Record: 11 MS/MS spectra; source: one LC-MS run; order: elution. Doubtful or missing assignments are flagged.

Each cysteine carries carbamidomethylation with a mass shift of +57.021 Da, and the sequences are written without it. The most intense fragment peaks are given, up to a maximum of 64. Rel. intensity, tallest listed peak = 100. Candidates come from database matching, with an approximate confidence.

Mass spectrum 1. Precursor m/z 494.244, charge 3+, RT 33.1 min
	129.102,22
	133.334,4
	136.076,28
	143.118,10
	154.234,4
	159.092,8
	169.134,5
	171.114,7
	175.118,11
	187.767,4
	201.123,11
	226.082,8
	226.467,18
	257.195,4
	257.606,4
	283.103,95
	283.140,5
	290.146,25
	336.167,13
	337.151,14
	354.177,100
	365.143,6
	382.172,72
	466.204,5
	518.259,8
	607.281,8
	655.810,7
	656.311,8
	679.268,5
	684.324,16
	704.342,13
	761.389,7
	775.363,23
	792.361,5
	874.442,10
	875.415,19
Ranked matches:
1) IGPSDHVAWLDDR, probability 99%
Specificity: one end was not made by the enzyme
Fragment annotation: a2 143.118, immonium W 159.092, b2 171.114, y1 175.118, y2 290.146, y4 518.259, b6 607.281, y11^2+ 655.810, y11^2+ 13C 656.311, y12^2+ 684.324, y5 704.342, y6 775.363, y7 874.442

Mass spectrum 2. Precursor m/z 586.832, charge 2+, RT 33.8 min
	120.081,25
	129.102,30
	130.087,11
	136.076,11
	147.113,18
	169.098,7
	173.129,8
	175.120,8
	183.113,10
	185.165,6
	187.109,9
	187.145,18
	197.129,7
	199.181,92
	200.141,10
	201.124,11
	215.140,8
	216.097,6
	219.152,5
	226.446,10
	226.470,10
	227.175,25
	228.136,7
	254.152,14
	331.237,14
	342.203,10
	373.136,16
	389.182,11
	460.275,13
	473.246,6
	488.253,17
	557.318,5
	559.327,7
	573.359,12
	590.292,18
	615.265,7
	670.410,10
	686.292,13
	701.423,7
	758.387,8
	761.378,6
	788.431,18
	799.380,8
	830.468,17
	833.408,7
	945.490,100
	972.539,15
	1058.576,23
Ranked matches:
1) LLDEQIEAIK picked at isotope +1, probability 99%
Fragment annotation: y1-18 129.102, y1-17 130.087, y1 147.113, a2 199.181, b2 227.175, y3 331.237, b3 342.203, int(DEQ) 373.136, y4 460.275, y8^2+ 473.246, y5 573.359, y6 701.423, y7 830.468, y8 945.490, y9 1058.576

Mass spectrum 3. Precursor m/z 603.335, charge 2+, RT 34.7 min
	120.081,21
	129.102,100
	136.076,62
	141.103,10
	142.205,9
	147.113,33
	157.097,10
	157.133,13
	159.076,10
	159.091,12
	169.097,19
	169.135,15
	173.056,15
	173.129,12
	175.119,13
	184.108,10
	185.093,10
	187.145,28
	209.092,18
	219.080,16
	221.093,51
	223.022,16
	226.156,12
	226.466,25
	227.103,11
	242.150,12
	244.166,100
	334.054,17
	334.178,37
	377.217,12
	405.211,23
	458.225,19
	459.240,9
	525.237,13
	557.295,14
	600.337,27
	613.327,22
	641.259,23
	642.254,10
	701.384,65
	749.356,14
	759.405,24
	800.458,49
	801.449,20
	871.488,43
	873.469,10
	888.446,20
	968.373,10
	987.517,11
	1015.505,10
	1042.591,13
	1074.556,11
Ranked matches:
1) YGLAVTGIADPK picked at isotope +1, probability 99%
Fragment annotation: y1-18 129.102, immonium Y 136.076, y1 147.113, int(TG) 159.076, b2 221.093, y2-18 226.156, int(GLA) 242.150, y2 244.166, b3 334.178, a4 377.217, b4 405.211, y6 600.337, y7 701.384, y8 800.458, y9 871.488

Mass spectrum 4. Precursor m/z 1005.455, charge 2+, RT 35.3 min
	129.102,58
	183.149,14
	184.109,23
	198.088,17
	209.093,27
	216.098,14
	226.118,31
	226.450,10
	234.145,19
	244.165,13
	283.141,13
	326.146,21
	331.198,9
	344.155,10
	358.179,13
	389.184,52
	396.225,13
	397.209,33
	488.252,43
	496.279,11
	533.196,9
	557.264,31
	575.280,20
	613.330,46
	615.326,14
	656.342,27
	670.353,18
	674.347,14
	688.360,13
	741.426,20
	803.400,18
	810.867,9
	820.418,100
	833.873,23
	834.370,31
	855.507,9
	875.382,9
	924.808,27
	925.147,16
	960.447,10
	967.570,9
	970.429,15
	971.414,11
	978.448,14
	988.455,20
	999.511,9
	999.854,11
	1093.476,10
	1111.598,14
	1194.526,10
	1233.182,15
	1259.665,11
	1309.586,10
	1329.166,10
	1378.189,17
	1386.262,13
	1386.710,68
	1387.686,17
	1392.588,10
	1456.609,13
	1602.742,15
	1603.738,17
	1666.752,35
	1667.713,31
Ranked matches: unknown

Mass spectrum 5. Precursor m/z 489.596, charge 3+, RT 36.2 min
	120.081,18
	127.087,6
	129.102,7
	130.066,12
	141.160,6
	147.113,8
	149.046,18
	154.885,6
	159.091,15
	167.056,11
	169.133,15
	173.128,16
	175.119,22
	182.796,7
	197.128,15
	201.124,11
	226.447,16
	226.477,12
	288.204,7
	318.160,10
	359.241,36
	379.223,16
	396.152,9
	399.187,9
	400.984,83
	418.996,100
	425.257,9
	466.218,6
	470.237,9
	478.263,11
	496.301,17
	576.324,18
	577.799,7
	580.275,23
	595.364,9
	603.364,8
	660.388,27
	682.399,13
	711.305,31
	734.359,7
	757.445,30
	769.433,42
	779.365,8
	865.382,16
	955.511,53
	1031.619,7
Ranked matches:
1) ISDPVWSSVALHR, probability 99%
Fragment annotation: immonium W 159.091, a2 173.128, y1 175.119, b2 201.124, int(SDPV) 399.187, y3 425.257, int(PVWS) 470.237, y8^2+ 478.263, y4 496.301, y10^2+ 576.324, y5 595.364, y6 682.399, y7 769.433, y8 955.511

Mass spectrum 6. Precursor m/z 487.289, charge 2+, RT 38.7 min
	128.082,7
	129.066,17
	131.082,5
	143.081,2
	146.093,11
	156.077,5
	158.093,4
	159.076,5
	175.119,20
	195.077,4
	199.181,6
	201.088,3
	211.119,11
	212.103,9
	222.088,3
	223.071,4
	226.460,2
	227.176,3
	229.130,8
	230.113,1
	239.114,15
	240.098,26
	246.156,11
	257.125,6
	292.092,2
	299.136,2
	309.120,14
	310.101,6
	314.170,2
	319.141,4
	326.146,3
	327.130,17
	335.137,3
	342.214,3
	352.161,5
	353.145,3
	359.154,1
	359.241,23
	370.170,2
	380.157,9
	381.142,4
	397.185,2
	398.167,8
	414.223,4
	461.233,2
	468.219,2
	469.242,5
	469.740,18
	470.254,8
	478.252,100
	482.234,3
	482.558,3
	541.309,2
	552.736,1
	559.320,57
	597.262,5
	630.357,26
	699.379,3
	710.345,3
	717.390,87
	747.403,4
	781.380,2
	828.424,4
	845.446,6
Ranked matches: unidentified

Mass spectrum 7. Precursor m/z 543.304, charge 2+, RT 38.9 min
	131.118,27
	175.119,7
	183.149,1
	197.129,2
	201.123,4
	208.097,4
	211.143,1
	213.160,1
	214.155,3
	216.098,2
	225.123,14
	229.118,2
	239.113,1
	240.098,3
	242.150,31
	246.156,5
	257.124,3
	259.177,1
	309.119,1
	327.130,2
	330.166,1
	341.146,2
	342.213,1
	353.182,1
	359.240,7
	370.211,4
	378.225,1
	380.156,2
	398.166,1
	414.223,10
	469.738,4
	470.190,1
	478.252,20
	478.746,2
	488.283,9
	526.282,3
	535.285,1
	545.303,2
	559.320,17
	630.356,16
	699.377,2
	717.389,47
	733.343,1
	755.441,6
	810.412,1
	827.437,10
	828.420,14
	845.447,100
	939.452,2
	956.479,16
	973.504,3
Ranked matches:
1) AQGLEVELAR, probability 80%
Fragment annotation: y1 175.119, b3-18 239.113, b3-17 240.098, y2 246.156, b3 257.124, y3-17 342.213, b4-17 353.182, y3 359.240, b4 370.211, y4 488.283

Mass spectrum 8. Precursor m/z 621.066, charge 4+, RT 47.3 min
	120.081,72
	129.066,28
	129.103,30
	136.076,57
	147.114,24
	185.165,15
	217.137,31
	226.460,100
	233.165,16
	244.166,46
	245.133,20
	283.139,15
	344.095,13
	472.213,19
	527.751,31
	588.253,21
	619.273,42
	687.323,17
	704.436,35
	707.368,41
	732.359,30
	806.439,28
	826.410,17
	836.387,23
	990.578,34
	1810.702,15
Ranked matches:
1) AGEFDVIVAGGQESMSQAPHLLPK, probability 90%
Fragment annotation: immonium F 120.081, b2 129.066, y1-18 129.103, y1 147.114, y2 244.166, b6 619.273, b7 732.359, y9 990.578

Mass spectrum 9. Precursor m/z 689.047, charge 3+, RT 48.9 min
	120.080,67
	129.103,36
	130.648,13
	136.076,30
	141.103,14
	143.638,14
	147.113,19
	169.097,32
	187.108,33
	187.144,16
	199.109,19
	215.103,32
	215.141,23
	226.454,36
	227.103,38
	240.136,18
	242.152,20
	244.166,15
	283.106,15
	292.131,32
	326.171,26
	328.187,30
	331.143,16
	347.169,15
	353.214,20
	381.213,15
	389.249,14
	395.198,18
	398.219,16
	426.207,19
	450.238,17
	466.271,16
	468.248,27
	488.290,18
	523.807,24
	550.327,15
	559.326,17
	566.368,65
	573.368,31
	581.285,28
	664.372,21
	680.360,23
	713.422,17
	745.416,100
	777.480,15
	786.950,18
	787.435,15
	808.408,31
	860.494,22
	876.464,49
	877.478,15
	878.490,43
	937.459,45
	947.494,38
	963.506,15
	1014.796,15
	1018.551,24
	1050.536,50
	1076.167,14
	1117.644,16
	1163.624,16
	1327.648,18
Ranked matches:
1) LSGLHGVLTPAAAMGDALLTR picked at isotope +1, probability 90%
Fragment annotation: b3-18 240.136, int(AAMG) 331.143, b4-18 353.214, y3 389.249, b10^2+ 488.290, b11^2+ 523.807, b12-18^2+ 550.327, b12^2+ 559.326, y5 573.368, b7 664.372, y7 745.416, b9-18 860.494, y8 876.464, y9 947.494, y10 1018.551, b12 1117.644

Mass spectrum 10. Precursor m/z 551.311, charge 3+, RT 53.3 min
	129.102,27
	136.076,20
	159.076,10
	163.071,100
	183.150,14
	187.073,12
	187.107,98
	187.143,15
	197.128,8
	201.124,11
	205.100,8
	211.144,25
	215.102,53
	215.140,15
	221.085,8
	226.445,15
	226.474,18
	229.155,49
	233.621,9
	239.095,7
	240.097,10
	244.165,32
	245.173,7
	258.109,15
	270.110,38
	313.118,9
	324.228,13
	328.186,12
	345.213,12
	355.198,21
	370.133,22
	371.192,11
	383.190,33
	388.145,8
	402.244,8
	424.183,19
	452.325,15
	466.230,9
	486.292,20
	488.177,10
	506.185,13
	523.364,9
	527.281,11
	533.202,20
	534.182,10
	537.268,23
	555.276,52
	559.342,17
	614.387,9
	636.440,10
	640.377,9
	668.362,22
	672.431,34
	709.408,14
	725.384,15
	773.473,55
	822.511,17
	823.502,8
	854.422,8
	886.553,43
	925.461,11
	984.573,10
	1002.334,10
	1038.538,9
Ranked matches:
1) PGDITAIGEALKPLISG, probability 99%
Fragment annotation: y2 163.071, int(GEA-18) 240.097, int(GEA) 258.109, b3 270.110, int(PLI) 324.228, a4 355.198, int(AIGE) 371.192, b4 383.190, int(LKPL) 452.325, b5-18 466.230, y5 486.292, a6 527.281, b6-18 537.268, b6 555.276, y6 614.387, b7 668.362, b8 725.384, b9 854.422, b10 925.461, y10 984.573, b11 1038.538

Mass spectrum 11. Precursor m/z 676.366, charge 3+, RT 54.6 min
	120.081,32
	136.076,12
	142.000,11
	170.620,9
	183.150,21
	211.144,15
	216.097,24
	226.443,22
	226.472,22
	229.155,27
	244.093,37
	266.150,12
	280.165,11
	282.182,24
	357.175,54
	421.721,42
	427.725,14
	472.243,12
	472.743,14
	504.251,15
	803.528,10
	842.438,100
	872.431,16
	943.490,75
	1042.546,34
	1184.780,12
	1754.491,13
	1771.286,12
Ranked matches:
1) NELFPIASLVTPNLDEVR, probability 90%
Fragment annotation: immonium F 120.081, int(PI-28) 183.150, int(PI) 211.144, a2 216.097, b2 244.093, int(PIA) 282.182, b3 357.175, y7^2+ 421.721, y8^2+ 472.243, y8^2+ 13C 472.743, b4 504.251, y7 842.438, y8 943.490, y9 1042.546

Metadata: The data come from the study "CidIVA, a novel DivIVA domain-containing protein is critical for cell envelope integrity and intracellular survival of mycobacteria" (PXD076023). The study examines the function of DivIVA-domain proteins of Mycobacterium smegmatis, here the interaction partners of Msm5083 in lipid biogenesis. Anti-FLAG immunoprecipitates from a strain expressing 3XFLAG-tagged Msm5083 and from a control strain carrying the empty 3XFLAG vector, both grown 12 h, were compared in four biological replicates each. FLAG immunoprecipitation from cell lysates; reduction with TCEP, alkylation with iodoacetamide, trypsin digestion 16 h at 37 °C, C18 cleanup; LC-MS/MS on Orbitrap, Proteome Discoverer results. Sample conditions: organism: Mycobacterium smegmatis; material: cell lysate immunoprecipitate; treatment: anti-FLAG pull-down; time: 12 h growth. The protease here was trypsin. Precursors were fragmented using HCD; instrument: orbitrap.